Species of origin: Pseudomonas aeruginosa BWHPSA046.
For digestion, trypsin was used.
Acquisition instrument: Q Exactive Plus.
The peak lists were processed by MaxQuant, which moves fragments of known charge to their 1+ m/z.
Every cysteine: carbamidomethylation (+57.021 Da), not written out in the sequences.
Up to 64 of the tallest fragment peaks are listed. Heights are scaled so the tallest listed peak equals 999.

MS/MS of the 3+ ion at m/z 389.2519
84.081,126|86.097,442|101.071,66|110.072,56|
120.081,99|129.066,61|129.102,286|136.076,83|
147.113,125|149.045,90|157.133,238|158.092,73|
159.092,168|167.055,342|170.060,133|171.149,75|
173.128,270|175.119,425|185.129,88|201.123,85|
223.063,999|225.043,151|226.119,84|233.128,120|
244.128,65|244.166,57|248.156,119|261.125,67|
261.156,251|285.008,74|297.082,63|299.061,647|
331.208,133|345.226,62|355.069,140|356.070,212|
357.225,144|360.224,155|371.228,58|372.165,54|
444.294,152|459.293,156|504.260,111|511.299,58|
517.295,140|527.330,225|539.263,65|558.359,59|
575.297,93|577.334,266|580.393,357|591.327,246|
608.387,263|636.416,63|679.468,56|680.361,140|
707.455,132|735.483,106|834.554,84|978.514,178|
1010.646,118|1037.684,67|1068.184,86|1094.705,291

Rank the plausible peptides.
AGLRPIVVVNK (prob. 99%)

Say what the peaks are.
imm. K-NH3 = 84.081; imm. L/I = 86.097; a2 = 101.071; b2 = 129.066; y1-H2O = 129.102; y1 = 147.113; y2-NH3 = 244.128; b5++ = 248.156; y2 = 261.156; b7-H2O++ = 345.226; y3 = 360.224; b9-H2O++ = 444.294; y4 = 459.293; y5 = 558.359; a6 = 580.393; b6 = 608.387; b7 = 707.455; y9 = 1037.684; y10 = 1094.705

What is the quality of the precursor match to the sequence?
The error is -0.3 ppm relative to the theoretical m/z of 389.2520.

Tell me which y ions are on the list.
y1, y2, y3, y4, y5, y9 and y10.

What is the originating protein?
Large ribosomal subunit assembly factor BipA (typA, A0A072ZK41), residues 119 to 129 (shared; other genes: 1).